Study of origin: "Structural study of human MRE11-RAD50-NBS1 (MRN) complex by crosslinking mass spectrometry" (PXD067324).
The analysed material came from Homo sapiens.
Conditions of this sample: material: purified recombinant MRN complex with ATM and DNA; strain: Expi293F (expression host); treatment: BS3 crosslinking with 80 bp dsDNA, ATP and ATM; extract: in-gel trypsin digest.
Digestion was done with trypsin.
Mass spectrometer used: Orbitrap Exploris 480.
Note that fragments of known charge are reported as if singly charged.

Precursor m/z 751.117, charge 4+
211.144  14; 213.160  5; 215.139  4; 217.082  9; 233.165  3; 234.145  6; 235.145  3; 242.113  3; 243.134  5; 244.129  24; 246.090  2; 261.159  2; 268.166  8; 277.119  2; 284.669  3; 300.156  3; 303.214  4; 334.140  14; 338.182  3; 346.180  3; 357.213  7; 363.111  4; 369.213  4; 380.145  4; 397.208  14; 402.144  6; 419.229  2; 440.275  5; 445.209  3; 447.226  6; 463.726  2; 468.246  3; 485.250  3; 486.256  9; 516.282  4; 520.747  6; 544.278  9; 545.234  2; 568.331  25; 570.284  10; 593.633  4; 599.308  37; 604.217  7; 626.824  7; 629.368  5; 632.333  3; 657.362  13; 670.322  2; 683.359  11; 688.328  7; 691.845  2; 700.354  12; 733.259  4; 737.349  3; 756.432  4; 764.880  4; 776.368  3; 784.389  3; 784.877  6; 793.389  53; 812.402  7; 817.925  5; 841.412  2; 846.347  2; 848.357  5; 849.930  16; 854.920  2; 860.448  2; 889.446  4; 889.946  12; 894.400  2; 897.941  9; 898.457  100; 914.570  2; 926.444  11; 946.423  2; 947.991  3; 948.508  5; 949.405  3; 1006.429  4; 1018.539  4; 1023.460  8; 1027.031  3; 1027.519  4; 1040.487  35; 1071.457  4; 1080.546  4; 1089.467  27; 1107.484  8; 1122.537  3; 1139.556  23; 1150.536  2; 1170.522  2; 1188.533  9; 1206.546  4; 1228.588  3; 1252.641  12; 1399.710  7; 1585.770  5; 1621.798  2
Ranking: {"SGVLEW[Oxidation]C[Carbamidomethyl]TGTVPIGEFLVNNEDGAHKR": "90%"}
Formula: C130H201N37O43S; Monoisotopic mass: 3000.4400 Da; Share of listed intensity explained: 83%; Backbone bonds with an ion: 22 of 26; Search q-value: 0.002; Organism: Homo sapiens; Measured neutral mass: 3000.439 Da; Order not shown by the fragments: S1-V3, G23-A24, K26-R27
Identified fragments: 303.214 is y2; 440.275 is y3; 568.331 is y5; 284.669 is y5²⁺; 683.359 is y6; 812.402 is y7; 926.444 is y8; 463.726 is y8²⁺; 1040.487 is y9; 520.747 is y9²⁺; 1139.556 is y10; 570.284 is y10²⁺; 1252.641 is y11; 626.824 is y11²⁺; 1399.710 is y12; 700.354 is y12²⁺; 764.880 is y13²⁺; 1585.770 is y14; 793.389 is y14²⁺; 849.930 is y15²⁺; 898.457 is y16²⁺; 599.308 is y16³⁺; 947.991 is y17²⁺; 632.333 is y17³⁺; 1027.031 is y19²⁺; 244.129 is b3; 357.213 is b4; 486.256 is b5; 688.328 is b6; 848.357 is b7; 949.405 is b8; 1006.429 is b9; 1107.484 is b10; 1206.546 is b11; 1023.460 is y9-NH3; 1122.537 is y10-NH3; 691.845 is y12-NH3²⁺; 784.389 is y14-H2O²⁺; 784.877 is y14-NH3²⁺; 841.412 is y15-NH3²⁺; 889.446 is y16-H2O²⁺; 889.946 is y16-NH3²⁺; 468.246 is b5-H2O; 670.322 is b6-H2O; 1089.467 is b10-H2O; 1188.533 is b11-H2O; 211.144 is internal PI; 213.160 is internal VL; 215.139 is internal LE-CO; 233.165 is internal FL-CO; 243.134 is internal LE; 261.159 is internal FL; 268.166 is internal PIG; 277.119 is internal EF; 300.156 is internal IGE; 334.140 is internal GEF; 363.111 is internal W[Oxidation]C[Carbamidomethyl]; 397.208 is internal PIGE; 445.209 is internal LEW[Oxidation]; 447.226 is internal IGEF; 544.278 is internal VLEW[Oxidation]; 657.362 is internal PIGEFL